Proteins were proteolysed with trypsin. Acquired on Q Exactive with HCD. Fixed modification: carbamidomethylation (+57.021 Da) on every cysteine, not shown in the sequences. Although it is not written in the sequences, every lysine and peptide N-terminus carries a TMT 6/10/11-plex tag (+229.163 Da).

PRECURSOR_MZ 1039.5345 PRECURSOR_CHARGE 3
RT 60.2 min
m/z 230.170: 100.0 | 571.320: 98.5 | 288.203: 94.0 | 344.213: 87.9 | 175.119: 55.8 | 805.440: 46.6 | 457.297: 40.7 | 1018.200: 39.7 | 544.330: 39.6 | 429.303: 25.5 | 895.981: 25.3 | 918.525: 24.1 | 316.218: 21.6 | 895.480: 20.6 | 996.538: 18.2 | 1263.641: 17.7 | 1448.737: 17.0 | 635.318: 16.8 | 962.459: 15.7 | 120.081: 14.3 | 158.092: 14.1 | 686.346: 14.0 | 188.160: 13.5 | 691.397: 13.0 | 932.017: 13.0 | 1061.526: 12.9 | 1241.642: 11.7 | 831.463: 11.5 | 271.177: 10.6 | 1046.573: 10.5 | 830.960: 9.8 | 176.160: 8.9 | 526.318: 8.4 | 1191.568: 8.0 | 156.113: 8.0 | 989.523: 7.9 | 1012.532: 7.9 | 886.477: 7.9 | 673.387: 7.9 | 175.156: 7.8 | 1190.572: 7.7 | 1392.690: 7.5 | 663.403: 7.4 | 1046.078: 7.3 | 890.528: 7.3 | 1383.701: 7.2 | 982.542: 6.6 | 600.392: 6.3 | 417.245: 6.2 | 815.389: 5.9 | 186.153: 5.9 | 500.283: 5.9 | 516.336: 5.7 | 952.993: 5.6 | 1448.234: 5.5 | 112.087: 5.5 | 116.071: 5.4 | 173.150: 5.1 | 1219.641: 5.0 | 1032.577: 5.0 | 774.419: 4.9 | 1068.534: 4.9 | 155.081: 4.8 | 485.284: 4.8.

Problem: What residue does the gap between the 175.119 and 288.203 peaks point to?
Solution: The interval measures 113.084 and matches leucine or isoleucine (L/I), residue mass 113.084.

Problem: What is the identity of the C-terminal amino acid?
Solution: R (arginine).

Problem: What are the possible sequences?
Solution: NLSFNITEDELKEVFEDAM(ox)EIR
Probability: 99%

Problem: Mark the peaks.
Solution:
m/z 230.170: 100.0 whole tag | 571.320: 98.5 y5-CH4SO | 288.203: 94.0 y2 | 344.213: 87.9 b1 | 175.119: 55.8 y1 | 805.440: 46.6 b5 | 457.297: 40.7 b2 | 1018.200: 39.7 parent-CH4SO 3+ | 544.330: 39.6 b3 | 429.303: 25.5 a2 | 895.981: 25.3 none | 918.525: 24.1 b6 | 316.218: 21.6 a1 | 895.480: 20.6 none | 996.538: 18.2 b13 2+ | 1263.641: 17.7 b9 | 1448.737: 17.0 none | 635.318: 16.8 y5 | 962.459: 15.7 y8-CH4SO | 120.081: 14.3 Imm-F | 158.092: 14.1 y1-NH3 | 686.346: 14.0 y6-CH4SO | 188.160: 13.5 none | 691.397: 13.0 b4 | 932.017: 13.0 b12 2+ | 1061.526: 12.9 y9-CH4SO | 1241.642: 11.7 b17 2+ | 831.463: 11.5 none | 271.177: 10.6 y2-NH3 | 1046.573: 10.5 b14 2+ 13C | 830.960: 9.8 none | 176.160: 8.9 none | 526.318: 8.4 b3-H2O | 1191.568: 8.0 y10-CH4SO 13C | 156.113: 8.0 none | 989.523: 7.9 none | 1012.532: 7.9 none | 886.477: 7.9 none | 673.387: 7.9 b4-H2O | 175.156: 7.8 none | 1190.572: 7.7 y10-CH4SO | 1392.690: 7.5 b10 | 663.403: 7.4 a4 | 1046.078: 7.3 b14 2+ | 890.528: 7.3 a6 | 1383.701: 7.2 none | 982.542: 6.6 none | 600.392: 6.3 int(ELK) | 417.245: 6.2 y3 | 815.389: 5.9 y7-CH4SO | 186.153: 5.9 none | 500.283: 5.9 y4-CH4SO | 516.336: 5.7 a3 | 952.993: 5.6 none | 1448.234: 5.5 none | 112.087: 5.5 Imm-R-NH3 | 116.071: 5.4 none | 173.150: 5.1 none | 1219.641: 5.0 none | 1032.577: 5.0 none | 774.419: 4.9 none | 1068.534: 4.9 none | 155.081: 4.8 none | 485.284: 4.8 none.

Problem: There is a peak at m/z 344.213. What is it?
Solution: For m/z 344.213, the assignment is b1: the first residue (N), charge 1+.